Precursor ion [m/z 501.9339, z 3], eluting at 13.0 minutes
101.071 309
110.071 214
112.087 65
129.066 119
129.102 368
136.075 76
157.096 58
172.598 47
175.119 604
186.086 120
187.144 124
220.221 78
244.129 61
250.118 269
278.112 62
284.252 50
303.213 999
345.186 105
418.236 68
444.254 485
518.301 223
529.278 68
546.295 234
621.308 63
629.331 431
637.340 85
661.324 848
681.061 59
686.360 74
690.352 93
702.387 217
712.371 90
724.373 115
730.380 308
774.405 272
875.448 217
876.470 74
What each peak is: y1 175.12 | y2 303.21 | y3 418.24 | y4 546.30 | y5 661.32 | y6 774.41 | y7 875.45 | b3 345.19 | b4 444.25 | b6 629.33 | b7 730.38 | b7-H2O 712.37 | a7 702.39 | int(VG-CO) 129.10 | int(VG) 157.10 | int(GQ) 186.09 | int(DK) 244.13 | Q immonium 101.07 | R-NH3 immonium 112.09
Candidate: RSTVGQTIDQDKR
Probability correct: 0.99
Modified residues: none
Molecular formula: C60H106N22O23
Theoretical neutral mass: 1502.7801 Da
Precursor error: -0.2 ppm
Explained intensity: 76%
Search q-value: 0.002
Source protein: Nucleotidyl transferase domain-containing protein (PCOR1329_LOCUS66667, A0ABN9WIT7)
Location: 284-296
Precursor neutral mass: 1502.780 Da
Order not fixed by the main ion series: R1-T3, G5-Q6

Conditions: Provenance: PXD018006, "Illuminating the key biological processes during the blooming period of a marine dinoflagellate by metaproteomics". The sample comes from Prorocentrum donghaiense. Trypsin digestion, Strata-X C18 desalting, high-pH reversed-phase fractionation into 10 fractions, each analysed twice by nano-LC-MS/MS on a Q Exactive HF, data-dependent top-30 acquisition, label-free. Experimental condition: material: cells (field phytoplankton); setting: coastal sea, dinoflagellate bloom area; extract: tryptic peptides, high-pH reversed-phase fraction. The proteins were cleaved with trypsin. These are HCD spectra acquired on Q Exactive HF.